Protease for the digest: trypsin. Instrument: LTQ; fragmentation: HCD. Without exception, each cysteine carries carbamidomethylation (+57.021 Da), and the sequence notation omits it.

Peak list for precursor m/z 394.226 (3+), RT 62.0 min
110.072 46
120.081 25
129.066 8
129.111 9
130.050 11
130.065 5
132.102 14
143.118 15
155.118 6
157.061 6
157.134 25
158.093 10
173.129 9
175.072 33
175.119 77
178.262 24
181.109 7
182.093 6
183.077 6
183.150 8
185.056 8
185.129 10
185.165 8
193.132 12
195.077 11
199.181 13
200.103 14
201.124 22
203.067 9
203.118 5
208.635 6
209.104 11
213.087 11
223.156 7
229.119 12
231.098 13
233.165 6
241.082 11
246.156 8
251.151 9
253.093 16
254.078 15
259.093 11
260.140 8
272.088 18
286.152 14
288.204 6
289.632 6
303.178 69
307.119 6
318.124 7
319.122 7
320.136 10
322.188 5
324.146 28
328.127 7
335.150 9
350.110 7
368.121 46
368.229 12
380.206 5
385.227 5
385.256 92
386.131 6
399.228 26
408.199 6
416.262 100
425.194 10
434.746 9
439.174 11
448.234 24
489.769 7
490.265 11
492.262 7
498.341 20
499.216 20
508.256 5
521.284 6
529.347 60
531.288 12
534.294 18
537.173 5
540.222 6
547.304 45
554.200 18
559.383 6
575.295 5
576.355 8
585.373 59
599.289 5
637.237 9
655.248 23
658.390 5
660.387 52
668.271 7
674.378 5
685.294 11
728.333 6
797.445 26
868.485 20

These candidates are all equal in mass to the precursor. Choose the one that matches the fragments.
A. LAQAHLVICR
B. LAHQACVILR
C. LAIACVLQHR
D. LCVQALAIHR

It's A: LAQAHLVICR.

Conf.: very strong, 99%
Peak identities:
| m/z | ion |
|---|---|
| 175.119 | y1 |
| 660.387 | y5 |
| 110.072 | Imm-H |
| 547.304 | y4 |
| 399.228 | y6++ |
| 797.445 | y6 |
| 157.134 | a2 |
| 448.234 | y3 |
| 868.485 | y7 |
| 534.294 | y9++ |
| 490.265 | y8-NH3++ |
| 185.129 | b2 |
| 158.093 | y1-NH3 |
| 335.150 | y2 |
| 434.746 | y7++ |
| 318.124 | y2-NH3 |
| 521.284 | b5 |
| 408.199 | int(AQAH) |
| 322.188 | y5-NH3++ |